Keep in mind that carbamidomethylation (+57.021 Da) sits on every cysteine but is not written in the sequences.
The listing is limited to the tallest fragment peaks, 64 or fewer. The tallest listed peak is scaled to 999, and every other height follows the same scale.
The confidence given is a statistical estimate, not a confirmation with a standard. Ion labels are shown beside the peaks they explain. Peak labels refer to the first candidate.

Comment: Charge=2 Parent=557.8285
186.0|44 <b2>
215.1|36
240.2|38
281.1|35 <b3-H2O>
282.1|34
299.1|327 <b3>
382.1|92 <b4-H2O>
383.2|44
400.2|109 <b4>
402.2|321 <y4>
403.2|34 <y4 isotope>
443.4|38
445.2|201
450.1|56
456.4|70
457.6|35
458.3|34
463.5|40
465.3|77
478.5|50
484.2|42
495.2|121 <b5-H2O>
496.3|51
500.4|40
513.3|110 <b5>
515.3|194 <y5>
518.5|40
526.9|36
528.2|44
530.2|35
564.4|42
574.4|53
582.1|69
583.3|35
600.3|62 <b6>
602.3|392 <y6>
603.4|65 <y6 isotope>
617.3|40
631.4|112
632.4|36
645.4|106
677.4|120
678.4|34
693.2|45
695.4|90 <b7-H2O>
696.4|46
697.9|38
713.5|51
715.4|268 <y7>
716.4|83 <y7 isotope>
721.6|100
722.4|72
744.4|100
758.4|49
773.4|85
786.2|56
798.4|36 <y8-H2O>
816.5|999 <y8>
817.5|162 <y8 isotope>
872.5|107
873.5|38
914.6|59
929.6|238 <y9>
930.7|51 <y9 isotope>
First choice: NAITLSIPASK
Estimated probability: 99%
PTMs: none
Formula: C49H87N13O16
Monoisotopic mass: 1113.6394 Da
Matched intensity: 60%
Bonds covered: 6 of 10
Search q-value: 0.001
Organism: Mesomycoplasma hyopneumoniae
Observed mass: 1113.642 Da
Order not shown by the fragments: N1-A2, P8-K11

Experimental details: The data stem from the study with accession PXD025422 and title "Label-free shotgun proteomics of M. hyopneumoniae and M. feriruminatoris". The study's record names Mesomycoplasma hyopneumoniae 232 and Mycoplasma feriruminatoris. Recorded for this sample: strain: 232; material: cells; medium: Hayflick medium without glucose with 0.5% sodium pyruvate; time: 48 h growth. Digestion enzyme: trypsin. Instrument: LTQ Orbitrap Velos; fragmentation: CID. Fragment m/z values are accurate only to about 0.5.